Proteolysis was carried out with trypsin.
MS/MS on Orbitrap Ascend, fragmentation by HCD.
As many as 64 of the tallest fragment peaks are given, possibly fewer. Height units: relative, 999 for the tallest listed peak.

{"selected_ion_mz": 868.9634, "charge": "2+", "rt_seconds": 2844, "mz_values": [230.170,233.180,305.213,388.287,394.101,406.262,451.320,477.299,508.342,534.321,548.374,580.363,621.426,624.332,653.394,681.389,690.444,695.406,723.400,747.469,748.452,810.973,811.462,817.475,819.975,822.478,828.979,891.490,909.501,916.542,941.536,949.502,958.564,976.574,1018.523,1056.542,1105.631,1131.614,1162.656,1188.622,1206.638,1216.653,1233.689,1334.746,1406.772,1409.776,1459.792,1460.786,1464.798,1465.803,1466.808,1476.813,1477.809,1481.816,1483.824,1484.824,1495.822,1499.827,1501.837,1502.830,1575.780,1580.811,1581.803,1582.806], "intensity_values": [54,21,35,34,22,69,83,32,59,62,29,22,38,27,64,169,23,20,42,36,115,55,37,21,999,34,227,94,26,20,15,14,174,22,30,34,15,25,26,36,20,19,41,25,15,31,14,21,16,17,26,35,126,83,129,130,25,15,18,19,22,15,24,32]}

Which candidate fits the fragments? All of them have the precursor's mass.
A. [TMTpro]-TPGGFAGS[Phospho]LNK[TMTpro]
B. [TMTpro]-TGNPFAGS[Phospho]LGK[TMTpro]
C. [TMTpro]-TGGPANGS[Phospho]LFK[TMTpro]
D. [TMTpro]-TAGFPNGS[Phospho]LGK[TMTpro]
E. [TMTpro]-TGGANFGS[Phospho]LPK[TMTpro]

D; [TMTpro]-TAGFPNGS[Phospho]LGK[TMTpro]. Matched b and y ions stand at 2 for A, 5 for B, 2 for C, 9 for D and 3 for E.

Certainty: 99%
Peak labels: y1 at 451.320, y2 at 508.342, y3 at 621.426, y7 at 1056.542, b1 at 406.262, b2 at 477.299, b3 at 534.321, b4 at 681.389, b7 at 949.502, y4-H3PO4 at 690.444, y5-H3PO4 at 747.469, y7-H3PO4 at 958.564, y8-H3PO4 at 1105.631, y9-H3PO4 at 1162.656, y10-H3PO4 at 1233.689, b8-H3PO4 at 1018.523, b9-H3PO4 at 1131.614, a4 at 653.394, precursor-H3PO4(2+) at 819.975, tag ion at 305.213